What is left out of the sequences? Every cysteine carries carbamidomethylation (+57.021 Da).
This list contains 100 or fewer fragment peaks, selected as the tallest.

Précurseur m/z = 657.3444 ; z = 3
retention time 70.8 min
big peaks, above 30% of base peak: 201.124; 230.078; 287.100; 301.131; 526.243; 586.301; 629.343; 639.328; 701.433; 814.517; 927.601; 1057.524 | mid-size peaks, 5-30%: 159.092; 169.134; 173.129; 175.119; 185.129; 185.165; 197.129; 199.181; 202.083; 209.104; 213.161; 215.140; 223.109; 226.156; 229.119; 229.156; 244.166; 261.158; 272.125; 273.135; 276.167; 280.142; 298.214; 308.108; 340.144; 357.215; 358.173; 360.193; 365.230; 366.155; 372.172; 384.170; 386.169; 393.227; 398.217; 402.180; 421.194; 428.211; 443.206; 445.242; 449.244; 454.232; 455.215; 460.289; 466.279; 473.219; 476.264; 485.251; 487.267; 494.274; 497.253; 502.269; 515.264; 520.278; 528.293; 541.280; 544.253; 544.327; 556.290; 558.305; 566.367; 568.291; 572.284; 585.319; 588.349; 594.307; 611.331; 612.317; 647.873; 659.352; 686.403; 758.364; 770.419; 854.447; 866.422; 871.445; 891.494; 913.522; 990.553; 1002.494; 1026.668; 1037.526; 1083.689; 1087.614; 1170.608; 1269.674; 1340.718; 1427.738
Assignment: VESLNSAVLWLWSSHNK (99%)
PTMs: none; Formula: C90H136N24O26; Precursor mass error: +2.8 ppm; Explained intensity: 17%; Bond coverage: 12 of 16; Source protein: Sulfhydryl oxidase (QSOX1, A0A6J2ES96); Species: Zalophus californianus; Neutral mass: 1969.011 Da; Order not shown by the fragments: V1-E2, S3-N5, N16-K17
Labelled peaks:
- y2, 261.158
- y3, 398.217
- y4, 485.251
- y5, 572.284
- y6, 758.364
- y7, 871.445
- y8, 1057.524
- y9, 1170.608
- y10, 1269.674
- y11, 1340.718
- y12, 1427.738
- b2, 229.119
- b5-NH3, 526.243
- a2, 201.124
- Imm-W, 159.092

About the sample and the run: Sample source (organism): Zalophus californianus. Conditions of this sample: material: cerebrospinal fluid; setting: stranded animals in rehabilitation, collected post-mortem. Protease used: trypsin. The data come from Orbitrap Fusion Lumos.